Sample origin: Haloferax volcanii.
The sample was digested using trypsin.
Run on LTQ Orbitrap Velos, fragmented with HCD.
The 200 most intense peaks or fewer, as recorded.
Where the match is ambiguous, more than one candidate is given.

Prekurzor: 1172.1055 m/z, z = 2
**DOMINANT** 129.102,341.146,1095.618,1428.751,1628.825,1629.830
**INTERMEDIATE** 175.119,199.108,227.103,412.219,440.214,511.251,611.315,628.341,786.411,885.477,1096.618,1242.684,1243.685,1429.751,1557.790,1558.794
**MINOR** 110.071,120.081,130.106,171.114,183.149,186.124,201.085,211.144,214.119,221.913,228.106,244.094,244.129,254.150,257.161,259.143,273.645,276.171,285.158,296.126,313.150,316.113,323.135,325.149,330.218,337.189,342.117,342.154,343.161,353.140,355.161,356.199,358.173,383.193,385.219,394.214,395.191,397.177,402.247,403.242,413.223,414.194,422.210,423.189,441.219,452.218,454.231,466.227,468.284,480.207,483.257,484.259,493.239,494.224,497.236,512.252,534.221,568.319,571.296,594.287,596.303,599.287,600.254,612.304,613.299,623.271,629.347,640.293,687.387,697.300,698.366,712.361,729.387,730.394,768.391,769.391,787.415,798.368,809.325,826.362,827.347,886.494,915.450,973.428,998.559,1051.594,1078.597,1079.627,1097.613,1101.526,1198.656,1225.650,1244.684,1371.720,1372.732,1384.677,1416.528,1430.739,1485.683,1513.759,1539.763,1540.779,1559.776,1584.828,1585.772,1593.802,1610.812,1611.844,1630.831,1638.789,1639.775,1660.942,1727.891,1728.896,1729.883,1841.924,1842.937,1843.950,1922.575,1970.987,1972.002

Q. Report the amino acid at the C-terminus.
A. Arginine, written R.

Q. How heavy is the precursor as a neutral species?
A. 2342.196 Da, where the mass equals 2 times (m/z − 1.00728).

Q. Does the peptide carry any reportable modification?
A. No, there is none to report.

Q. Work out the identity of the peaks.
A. y1 +R 175.119, y3 +QV 402.247, y5 +PE 628.341, y6 +T 729.387, y8 +VG 885.477, y9 +L 998.559, y10 +P 1095.618, y11 +F 1242.684, y12 +E 1371.720, y13 +G 1428.751, y15 +AE 1628.825, y16 +V 1727.891, y17 +N 1841.924, y18 +E 1970.987, b2 +FK 276.171, b7 786.411, b8 +E 915.450, b10 +GE 1101.526, b14 1557.790, y2-17 257.161, y3-17 385.219, y5-17 611.315, y6-17 712.361, y10-17 1078.597, y11-17 1225.650, y15-18 1610.812, b2-17 259.143, b3-17 356.199, b5-17 599.287, b7-18 768.391, b7-17 769.391, b14-18 1539.763, int(VA) 171.114, int(PL-28) 183.149, int(NV-28) 186.124, int(TP) 199.108, int(AE) 201.085, int(PL) 211.144, int(NV) 214.119, int(PE) 227.103, int(EN) 244.094, int(NVA) 285.158, int(EGE) 316.113, int(PEN-18) 323.135, int(ENV-18) 325.149, int(PEN) 341.146, int(ENV) 343.161, int(PEQ) 355.161, int(PENV) 440.214, int(PEQV) 454.231, int(PLVGT) 468.284, int(PENVA) 511.251, int(PENVAE) 640.293, imm. F 120.081, int(PE)+i 228.106, int(PENV)+i 441.219, int(PENVA)+i 512.252, y5+i 629.347, y6+i 730.394, b7+i 787.415, y10+i 1096.618, y10+2i 1097.613, y11+i 1243.685, y11+2i 1244.684, y12+i 1372.732, y13+i 1429.751, b14-18+i 1540.779, b14+i 1558.794, y15+i 1629.830, y15+2i 1630.831, y16+i 1728.896, y17+i 1842.937, y17+2i 1843.950, y18+i 1972.002

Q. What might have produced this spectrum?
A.
- FKPENVAEGEFPLVGTPEQVR - 98%

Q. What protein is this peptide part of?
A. LLM class flavin-dependent oxidoreductase (JK351_03360, A0A8T5CBD1), residues 258 to 278; number of other genes with the same peptide: 2.